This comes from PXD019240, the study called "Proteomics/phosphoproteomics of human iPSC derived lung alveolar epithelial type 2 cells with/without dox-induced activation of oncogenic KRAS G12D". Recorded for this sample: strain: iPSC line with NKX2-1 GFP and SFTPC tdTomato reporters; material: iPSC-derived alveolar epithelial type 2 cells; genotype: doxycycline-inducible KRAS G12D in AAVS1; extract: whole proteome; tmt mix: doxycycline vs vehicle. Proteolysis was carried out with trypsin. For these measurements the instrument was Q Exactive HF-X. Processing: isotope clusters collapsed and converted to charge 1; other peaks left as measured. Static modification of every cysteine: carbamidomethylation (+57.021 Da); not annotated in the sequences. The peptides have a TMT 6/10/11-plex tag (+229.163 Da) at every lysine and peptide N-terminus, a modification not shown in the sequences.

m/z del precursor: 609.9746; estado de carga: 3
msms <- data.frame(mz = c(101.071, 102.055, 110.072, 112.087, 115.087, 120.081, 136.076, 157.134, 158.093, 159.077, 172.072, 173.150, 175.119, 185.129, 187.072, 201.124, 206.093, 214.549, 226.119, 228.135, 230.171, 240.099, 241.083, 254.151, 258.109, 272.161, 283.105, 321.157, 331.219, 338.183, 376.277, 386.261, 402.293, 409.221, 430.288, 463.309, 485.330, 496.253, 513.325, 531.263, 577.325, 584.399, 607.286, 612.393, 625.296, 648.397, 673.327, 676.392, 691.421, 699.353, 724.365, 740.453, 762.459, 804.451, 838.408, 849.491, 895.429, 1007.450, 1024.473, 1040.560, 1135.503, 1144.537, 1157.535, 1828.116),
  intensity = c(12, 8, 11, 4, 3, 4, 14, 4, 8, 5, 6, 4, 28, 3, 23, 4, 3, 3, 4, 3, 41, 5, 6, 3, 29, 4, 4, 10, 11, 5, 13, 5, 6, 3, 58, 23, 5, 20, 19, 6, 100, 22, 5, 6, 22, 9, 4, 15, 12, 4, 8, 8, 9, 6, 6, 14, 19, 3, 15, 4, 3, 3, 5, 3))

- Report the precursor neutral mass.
  Subtract 1.00728 from the m/z and multiply the result by 3: 1826.902 Da.

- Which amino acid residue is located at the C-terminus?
  Arginine [R].

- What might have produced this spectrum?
  TVM(ox)VQEGNVESAYR (0.99)

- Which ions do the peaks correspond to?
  {"b3": 577.33, "b2": 430.29, "tag ion": 230.17, "internal QE": 258.11, "y1": 175.12, "internal EG": 187.07, "y5": 625.30, "y4": 496.25, "b3-CH4SO": 513.33, "y8": 895.43, "b4": 676.39, "y9": 1024.47, "immonium Y": 136.08, "immonium Q": 101.07, "b1": 331.22, "y2-NH3": 321.16, "a4": 648.40, "y1-NH3": 158.09, "y6": 724.37, "b5-CH4SO": 740.45, "immonium E": 102.06, "a2": 402.29, "b4-CH4SO": 612.39, "y7": 838.41, "internal GN": 172.07, "b5": 804.45, "internal SA": 159.08, "y2": 338.18, "internal QE-H2O": 240.10, "y5-H2O": 607.29, "immonium R-NH3": 112.09, "b8-CH4SO": 1040.56, "y10-NH3": 1135.50, "internal VQ": 228.14, "y9-NH3": 1007.45, "y3": 409.22}

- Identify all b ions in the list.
  b1, b2, b3, b4 and b5.